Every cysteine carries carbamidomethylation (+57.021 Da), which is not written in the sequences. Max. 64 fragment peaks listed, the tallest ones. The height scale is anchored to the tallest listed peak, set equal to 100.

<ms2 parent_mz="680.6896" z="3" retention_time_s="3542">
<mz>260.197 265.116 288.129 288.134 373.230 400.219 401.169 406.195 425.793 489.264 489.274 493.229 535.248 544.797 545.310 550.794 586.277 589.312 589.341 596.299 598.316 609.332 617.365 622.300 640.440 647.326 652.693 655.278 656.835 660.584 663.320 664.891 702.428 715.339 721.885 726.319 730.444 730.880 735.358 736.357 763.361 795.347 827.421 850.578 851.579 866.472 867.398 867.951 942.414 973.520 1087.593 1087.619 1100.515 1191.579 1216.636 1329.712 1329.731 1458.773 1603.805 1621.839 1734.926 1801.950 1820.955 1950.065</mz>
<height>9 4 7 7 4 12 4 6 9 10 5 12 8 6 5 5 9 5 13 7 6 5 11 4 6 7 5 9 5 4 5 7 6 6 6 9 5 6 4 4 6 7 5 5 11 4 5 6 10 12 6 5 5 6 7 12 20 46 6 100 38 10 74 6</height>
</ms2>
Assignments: 260.20: y2 | 489.26: y4 | 617.37: y5 | 730.44: y6 | 1087.59: y9 | 1216.64: y10 | 1329.73: y11 | 1458.77: y12 | 1621.84: y13 | 1734.93: y14 | 867.95: y14^2 | 1603.81: y13-H2O | 288.13: b3-H2O | 406.20: int LYE | 493.23: int SLYE
ID: AFSLYELELDQ[Deamidated]IKNDLK - 50%
Neutral mass: 2039.047 Da

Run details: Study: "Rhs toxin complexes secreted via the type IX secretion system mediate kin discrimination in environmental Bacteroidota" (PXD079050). The specimen is from Chryseobacterium nematophagum. Conditions of this sample: material: culture supernatant (secreted proteins); genotype: wild type; time: overnight culture; extract: TCA precipitation. enzyme=trypsin. Measurements were performed with timsTOF HT as the instrument.